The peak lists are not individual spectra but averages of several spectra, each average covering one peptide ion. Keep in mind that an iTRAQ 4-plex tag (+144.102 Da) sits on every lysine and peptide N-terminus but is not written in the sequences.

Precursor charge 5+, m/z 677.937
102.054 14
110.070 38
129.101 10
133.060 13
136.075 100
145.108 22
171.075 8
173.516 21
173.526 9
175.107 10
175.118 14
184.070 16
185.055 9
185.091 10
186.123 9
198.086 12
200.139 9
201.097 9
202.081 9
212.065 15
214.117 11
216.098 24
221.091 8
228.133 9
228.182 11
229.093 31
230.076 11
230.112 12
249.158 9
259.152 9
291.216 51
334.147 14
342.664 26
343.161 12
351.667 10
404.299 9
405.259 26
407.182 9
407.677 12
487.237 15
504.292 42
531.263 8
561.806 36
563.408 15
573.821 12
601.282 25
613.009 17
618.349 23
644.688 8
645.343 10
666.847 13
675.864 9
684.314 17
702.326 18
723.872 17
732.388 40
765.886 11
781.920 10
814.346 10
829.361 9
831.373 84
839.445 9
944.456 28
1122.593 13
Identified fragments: immonium E at 102.05, immonium Y at 136.08, intact tag at 145.11, int SN-H2O at 184.07, int NV-CO at 186.12, int NT-H2O at 198.09, int NI-CO at 200.14, int NN-CO at 201.10, int SN at 202.08, int NV at 214.12, int NT at 216.10, int YG at 221.09, int NI at 228.13, int NN at 229.09, int TQ at 230.11, b1 at 259.15, y1 at 291.22, int NID at 343.16, b3 at 487.24, y6++ at 504.29, y7++ at 561.81, y2 at 563.41, b4 at 601.28, y8++ at 618.35, y9-NH3++ at 666.85, b5-H2O at 684.31, b5 at 702.33, y10-NH3++ at 723.87, y10++ at 732.39, y11++ at 781.92, b6-NH3 at 814.35, b6 at 831.37, b7 at 944.46, y7 at 1122.59
Match: NNNNTEIYGTTQNTNVNNIDSNNEKK
Confidence: near certain
Molecular formula: C130[13C]9H225N42[15N]3O53
Calculated mass: 3384.6507 Da
Explained intensity: 66%

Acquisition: The sample originates from Plasmodium falciparum. MS/MS fragmentation: HCD.